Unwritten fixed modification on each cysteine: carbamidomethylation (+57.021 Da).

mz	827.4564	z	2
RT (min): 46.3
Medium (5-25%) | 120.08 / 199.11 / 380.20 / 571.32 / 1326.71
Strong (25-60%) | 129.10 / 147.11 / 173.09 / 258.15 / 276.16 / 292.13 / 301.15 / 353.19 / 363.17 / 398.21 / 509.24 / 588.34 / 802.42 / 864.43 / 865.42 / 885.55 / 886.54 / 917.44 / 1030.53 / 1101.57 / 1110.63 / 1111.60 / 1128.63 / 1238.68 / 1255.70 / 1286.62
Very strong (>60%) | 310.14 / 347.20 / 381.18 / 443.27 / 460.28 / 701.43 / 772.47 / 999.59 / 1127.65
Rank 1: EPTAQQNLALQLAEK
Match confidence: 0.99
Competing matches: none close
Chemical formula: C71H120N20O25
Calculated monoisotopic mass: 1652.8733 Da
Error: +15.0 ppm
Matched intensity: 68%
Backbone bonds with an ion: 11 of 14
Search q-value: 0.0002
Measured neutral mass: 1652.898 Da
Order not fixed by the main ion series: E1-A4
Fragment ions:
ion	m/z
y1-H2O	129.10
y1	147.11
TA internal	173.09
a2	199.11
y2-H2O	258.15
y2	276.16
TAQ internal	301.15
b3-H2O	310.14
y3	347.20
b4-H2O	381.18
PTAQ internal	398.21
y4	460.28
b5-H2O	509.24
y5-NH3	571.32
y5	588.34
y6	701.43
y7	772.47
b8-H2O	864.43
b8-NH3	865.42
y8	885.55
y9	999.59
y10-NH3	1110.63
y10	1127.65
y11-NH3	1238.68
y11	1255.70

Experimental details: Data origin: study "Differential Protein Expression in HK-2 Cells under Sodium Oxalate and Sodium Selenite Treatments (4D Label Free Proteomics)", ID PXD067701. Organism: Homo sapiens. Conditions of this sample: strain: HK-2; material: cells; treatment: sodium oxalate. The protease used was trypsin. Acquired on Q Exactive with HCD.